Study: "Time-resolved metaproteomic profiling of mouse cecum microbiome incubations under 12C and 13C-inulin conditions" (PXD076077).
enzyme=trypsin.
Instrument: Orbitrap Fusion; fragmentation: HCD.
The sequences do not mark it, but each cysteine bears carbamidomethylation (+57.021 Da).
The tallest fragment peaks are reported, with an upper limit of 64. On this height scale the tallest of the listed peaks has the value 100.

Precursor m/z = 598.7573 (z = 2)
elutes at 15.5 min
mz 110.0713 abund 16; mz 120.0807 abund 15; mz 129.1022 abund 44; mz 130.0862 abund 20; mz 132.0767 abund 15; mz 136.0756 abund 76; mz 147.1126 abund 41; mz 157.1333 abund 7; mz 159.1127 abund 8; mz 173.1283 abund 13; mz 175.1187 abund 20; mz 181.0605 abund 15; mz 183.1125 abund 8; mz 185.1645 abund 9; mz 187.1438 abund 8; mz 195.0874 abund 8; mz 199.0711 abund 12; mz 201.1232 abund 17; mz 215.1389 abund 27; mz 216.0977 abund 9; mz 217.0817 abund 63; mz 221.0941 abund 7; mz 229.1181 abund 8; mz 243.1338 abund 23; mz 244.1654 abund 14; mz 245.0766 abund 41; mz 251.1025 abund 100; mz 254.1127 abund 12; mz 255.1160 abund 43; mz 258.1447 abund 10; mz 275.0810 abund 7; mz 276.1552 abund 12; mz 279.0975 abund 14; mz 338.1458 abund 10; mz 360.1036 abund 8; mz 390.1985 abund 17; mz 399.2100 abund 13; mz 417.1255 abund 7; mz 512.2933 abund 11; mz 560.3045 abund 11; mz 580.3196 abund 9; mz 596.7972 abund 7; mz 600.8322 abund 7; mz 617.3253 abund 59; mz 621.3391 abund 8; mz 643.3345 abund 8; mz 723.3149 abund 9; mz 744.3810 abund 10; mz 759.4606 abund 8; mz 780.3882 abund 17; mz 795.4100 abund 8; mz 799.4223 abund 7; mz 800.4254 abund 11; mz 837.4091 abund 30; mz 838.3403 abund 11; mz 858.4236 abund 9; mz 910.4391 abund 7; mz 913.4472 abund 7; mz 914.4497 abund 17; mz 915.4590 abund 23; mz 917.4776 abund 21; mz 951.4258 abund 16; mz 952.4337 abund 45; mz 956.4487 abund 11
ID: DEDGYGGINEK
Certainty: 99%
Chemical formula: C49H73N13O22
Share of listed intensity explained: 42%
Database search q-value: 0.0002
Precursor neutral mass: 1195.500 Da
Peak annotations: {"y1": 147.1126, "y2": 276.1552, "y3": 390.1985, "y5": 560.3045, "y6": 617.3253, "y7": 780.3882, "y8": 837.4091, "y9": 952.4337, "b2": 245.0766, "b3": 360.1036, "b4": 417.1255, "y1-H2O": 129.1022, "y1-NH3": 130.0862, "y2-H2O": 258.1447, "a2": 217.0817, "immonium Y": 136.0756}